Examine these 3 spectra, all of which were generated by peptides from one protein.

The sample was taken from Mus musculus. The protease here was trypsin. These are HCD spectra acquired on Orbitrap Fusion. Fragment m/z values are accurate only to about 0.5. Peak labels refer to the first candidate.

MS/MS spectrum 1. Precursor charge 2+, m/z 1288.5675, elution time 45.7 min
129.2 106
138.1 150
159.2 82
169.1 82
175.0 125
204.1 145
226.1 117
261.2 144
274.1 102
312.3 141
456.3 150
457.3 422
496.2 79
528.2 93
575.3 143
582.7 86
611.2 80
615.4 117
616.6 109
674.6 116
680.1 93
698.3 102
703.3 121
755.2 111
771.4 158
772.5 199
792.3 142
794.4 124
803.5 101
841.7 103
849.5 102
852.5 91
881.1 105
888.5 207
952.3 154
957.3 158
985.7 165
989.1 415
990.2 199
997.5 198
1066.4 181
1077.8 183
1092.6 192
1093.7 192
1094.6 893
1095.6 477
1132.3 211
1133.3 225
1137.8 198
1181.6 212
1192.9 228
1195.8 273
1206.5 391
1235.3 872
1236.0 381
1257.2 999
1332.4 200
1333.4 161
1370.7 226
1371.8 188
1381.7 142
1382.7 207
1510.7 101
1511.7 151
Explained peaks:
y2 +NK 261.2
y4 +PV 457.3
y5 +A 528.2
y6 +S 615.4
y8 +ST 803.5
y10 +PP 997.5
y11 +P 1094.6
y12 +S 1181.6
y15 +PEC 1510.7
b6 611.2
b7 +S 698.3
b8 +G 755.2
b9 +P 852.5
b11 +VD 1066.4
y1-H2O 129.2
b7-H2O 680.1
y11 M+1 1095.6
Peptide matches:
  EAYSGCSGPVDPECSPPPSTSAPVNK	secure, 98%

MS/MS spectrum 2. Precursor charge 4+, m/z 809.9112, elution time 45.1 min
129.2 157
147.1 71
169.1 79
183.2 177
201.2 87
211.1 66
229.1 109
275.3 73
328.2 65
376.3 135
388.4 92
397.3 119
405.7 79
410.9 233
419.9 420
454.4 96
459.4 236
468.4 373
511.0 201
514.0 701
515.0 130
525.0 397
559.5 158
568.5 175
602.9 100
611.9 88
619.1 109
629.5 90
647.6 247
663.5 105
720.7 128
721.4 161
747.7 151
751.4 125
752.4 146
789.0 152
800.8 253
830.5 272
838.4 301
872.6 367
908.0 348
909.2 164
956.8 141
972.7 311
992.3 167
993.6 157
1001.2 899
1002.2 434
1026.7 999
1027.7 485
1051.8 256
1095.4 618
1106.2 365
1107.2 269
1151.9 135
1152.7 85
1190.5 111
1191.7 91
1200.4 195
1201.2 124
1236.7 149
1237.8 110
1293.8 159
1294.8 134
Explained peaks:
y1 +K 147.1
y2 +K 275.3
y3 +L 388.4
y6 +AAV 629.5
y8 +NS 830.5
y10 +PV 1026.7
y10++ 514.0
y12 +PL 1236.7
y12++ 619.1
y13 +G 1293.8
y13++ 647.6
y15++ +AE 747.7
y19++ 956.8
y21++ +SC 1051.8
y22++ +S 1095.4
y23++ +I 1151.9
y24++ +P 1200.4
y24+++ 800.8
b6 751.4
b6++ 376.3
b7 +S 838.4
b7++ 419.9
b8++ +P 468.4
b9++ +I 525.0
b10++ +S 568.5
b11++ +S 611.9
b12++ +C 663.5
b16++ 872.6
b17++ +A 908.0
b18++ +E 972.7
b19++ +G 1001.2
b21++ +PL 1106.2
y10 M+1 1027.7
y12 M+1 1237.8
y13 M+1 1294.8
Peptide matches:
  HRTLENSPISSCDTSDAEGPLPVNSAAVLKK	secure, 99%

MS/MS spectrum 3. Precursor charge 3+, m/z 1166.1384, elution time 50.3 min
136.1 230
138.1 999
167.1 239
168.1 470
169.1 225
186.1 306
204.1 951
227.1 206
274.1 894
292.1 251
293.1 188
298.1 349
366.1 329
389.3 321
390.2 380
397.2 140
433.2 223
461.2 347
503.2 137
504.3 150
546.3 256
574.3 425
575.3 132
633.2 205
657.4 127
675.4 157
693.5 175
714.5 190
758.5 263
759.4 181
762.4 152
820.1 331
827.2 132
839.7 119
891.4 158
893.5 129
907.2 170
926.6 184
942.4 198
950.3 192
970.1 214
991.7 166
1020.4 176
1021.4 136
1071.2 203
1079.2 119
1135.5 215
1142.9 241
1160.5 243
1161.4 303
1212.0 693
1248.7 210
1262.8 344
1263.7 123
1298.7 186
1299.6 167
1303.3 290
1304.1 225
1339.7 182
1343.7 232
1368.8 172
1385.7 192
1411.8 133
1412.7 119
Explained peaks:
y2 +GK 204.1
y4 +GK 389.3
y5 +D 504.3
y6 +E 633.2
y8 +EE 891.4
y9 +E 1020.4
y10 +D 1135.5
y11 +Y 1298.7
y12 +S 1385.7
y12++ 693.5
y16++ 926.6
y17++ +S 970.1
y19++ +AM 1071.2
y22+++ +DSD 820.1
y25++ +SNY 1411.8
b3 +APE 298.1
b4 +Y 461.2
b5 +I 574.3
b6 +T 675.4
y2-H2O 186.1
b6-H2O 657.4
a4 433.2
a5 546.3
y19+++ or b13++ 714.5
y7 or b7 762.4
prec-H2O+++ 1160.5
imm Y 136.1
b5 M+1 575.3
y11 M+1 1299.6
Peptide matches:
  APEYITSNYDSDAMSSSYESYDEEEEDGKGK	secure, 99%

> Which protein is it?
Actin filament-associated protein 1 (Afap1, Q80YS6).

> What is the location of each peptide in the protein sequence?
APEYITSNYDSDAMSSSYESYDEEEEDGKGK (104-134), EAYSGCSGPVDPECSPPPSTSAPVNK (245-270), HRTLENSPISSCDTSDAEGPLPVNSAAVLKK (674-704).

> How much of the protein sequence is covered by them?
Coverage: 88 of 731 residues, 12%.